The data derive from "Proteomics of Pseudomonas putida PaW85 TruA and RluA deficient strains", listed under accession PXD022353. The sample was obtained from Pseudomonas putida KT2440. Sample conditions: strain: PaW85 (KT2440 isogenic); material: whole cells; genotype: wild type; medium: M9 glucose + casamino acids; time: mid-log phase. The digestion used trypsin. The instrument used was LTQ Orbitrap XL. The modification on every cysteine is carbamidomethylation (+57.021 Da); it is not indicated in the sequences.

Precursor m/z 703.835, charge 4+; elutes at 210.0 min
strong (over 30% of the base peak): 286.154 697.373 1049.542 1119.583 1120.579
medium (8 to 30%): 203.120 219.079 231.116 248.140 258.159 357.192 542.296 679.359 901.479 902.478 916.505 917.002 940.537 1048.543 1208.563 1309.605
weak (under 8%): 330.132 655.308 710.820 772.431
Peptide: SMEEAIAKWDITQTDDEAVHTFFK
Certainty: 0.60
Other possibilities: anything else, probability 0.40
Neutral mass: 2811.311 Da
Peak identities: 219.079 b2; 542.296 y4; 655.308 y11++; 679.359 y5; 710.820 y12-NH3++; 1208.563 y10; 1309.605 y11